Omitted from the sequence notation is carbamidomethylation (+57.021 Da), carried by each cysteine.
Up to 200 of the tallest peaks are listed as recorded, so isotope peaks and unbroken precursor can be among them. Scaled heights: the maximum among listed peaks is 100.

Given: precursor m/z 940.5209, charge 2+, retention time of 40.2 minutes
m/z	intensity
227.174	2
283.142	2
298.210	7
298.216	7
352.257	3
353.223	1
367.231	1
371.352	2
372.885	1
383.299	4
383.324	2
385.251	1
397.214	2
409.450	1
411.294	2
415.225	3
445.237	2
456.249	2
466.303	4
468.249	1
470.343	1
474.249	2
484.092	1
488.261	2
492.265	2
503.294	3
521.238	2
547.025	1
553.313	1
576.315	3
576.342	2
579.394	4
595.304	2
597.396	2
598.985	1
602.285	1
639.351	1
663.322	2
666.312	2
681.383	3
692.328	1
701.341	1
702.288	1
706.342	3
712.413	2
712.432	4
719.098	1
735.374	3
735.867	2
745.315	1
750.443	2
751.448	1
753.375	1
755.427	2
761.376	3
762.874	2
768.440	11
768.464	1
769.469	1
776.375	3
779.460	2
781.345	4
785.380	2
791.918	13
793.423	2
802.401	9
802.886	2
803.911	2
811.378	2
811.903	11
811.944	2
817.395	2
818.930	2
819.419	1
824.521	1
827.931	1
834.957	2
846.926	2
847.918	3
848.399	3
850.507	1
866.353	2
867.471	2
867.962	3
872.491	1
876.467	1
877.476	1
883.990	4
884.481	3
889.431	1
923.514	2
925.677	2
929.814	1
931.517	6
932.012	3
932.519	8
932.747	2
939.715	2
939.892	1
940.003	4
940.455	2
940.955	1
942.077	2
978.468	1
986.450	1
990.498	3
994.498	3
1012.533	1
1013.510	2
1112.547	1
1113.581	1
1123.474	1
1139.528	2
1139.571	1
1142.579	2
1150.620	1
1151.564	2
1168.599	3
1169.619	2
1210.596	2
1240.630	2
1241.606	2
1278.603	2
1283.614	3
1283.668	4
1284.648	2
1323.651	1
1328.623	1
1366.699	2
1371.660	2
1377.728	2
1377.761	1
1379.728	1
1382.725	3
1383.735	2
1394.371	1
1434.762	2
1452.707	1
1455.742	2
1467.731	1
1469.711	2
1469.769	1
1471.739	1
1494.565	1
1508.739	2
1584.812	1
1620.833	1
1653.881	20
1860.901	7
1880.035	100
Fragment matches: 503.29 y4; 768.44 y6 +HK; 1012.53 y8 +ED; 1168.60 y10 +GV; 1283.61 y11 +D; 1382.73 y12 +V; 1469.71 y13 +S; 735.37 y13++; 791.92 y14++ +L; 1653.88 y15 +A; 883.99 y16++ +I; 227.17 b2 +II; 298.21 b3 +A; 411.29 b4 +L; 597.40 b6 +SV; 712.43 b7 +D; 1377.73 b13; 1434.76 b14 +G; 1620.83 b15 +W; 867.47 b16++ +I; 994.50 y8-H2O; 1151.56 y10-NH3; 1452.71 y13-NH3; 818.93 y15-NH3++; 579.39 b6-H2O; 850.51 b9-H2O; 802.40 b15-NH3++; 383.30 a4; 931.52 p-H2O++; 932.01 p-H2O++ M+1; 1383.74 y12 M+1
Best match: IIALSVDGVEDHKGWIK - 0.99
Mods: none | Calculated monoisotopic mass: 1879.0203 Da | Bond coverage: 13 of 16 | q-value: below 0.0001 | Observed mass: 1879.027 Da

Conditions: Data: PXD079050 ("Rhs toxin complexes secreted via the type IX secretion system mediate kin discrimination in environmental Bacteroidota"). This one is from Chryseobacterium nematophagum. The sample: material: culture supernatant (secreted proteins); genotype: wild type; time: overnight culture; extract: TCA precipitation. Protein digestion was performed with trypsin. Acquisition was done on timsTOF HT.